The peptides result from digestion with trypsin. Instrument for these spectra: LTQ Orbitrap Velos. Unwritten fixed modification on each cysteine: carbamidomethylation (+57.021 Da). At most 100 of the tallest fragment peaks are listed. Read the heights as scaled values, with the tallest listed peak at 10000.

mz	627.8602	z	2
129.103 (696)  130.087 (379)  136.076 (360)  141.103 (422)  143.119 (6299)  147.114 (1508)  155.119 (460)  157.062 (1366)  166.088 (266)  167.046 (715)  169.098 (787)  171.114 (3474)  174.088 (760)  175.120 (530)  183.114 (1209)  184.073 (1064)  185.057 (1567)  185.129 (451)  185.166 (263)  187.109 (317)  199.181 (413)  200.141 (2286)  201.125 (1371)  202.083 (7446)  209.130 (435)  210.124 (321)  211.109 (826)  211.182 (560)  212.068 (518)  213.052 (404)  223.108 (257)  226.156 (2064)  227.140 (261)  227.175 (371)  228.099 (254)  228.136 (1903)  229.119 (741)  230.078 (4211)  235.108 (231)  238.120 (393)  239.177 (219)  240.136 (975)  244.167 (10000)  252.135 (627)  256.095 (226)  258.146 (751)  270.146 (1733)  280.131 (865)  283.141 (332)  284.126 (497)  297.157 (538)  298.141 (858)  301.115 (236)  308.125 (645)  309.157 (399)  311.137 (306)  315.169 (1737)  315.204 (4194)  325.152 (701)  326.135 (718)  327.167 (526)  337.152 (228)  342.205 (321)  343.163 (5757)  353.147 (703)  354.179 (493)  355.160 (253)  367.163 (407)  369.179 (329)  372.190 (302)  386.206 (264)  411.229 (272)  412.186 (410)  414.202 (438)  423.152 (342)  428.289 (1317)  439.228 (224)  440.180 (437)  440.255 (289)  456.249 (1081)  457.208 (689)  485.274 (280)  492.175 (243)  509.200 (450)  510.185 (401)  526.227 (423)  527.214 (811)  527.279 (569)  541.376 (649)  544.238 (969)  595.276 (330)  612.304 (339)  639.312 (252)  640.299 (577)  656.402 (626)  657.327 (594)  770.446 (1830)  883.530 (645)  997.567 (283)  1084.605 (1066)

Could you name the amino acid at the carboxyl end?
Lysine, symbol K.

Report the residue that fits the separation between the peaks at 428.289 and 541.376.
Gap: 113.087 | Match: leucine or isoleucine (L/I) | Residue mass: 113.084

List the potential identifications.
AVSNINDIIAPK 0.99

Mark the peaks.
- 129.103: y1-H2O+
- 130.087: y1-NH3+
- 143.119: a2+
- 147.114: y1+
- 171.114: b2+
- 226.156: y2-H2O+
- 227.140: y2-NH3+
- 240.136: b3-H2O+
- 244.167: y2+
- 258.146: b3+
- 297.157: internal SNI-H2O
- 315.169: internal SNI
- 315.204: y3+
- 342.205: internal DII
- 343.163: internal IND
- 354.179: b4-H2O+
- 355.160: b4-NH3+
- 372.190: b4+
- 428.289: y4+
- 456.249: internal INDI
- 457.208: internal NIND
- 485.274: b5+
- 541.376: y5+
- 656.402: y6+
- 770.446: y7+
- 883.530: y8+
- 997.567: y9+
- 1084.605: y10+

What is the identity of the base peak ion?
Ion y2+ is the peak at m/z 244.167: the last 2 residues (PK), charge 1+.

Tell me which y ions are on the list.
y1, y2, y3, y4, y5, y6, y7, y8, y9 and y10.

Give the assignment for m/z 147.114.
The peak at m/z 147.114 is the ion y1+, which here means the last residue (K), charge 1+.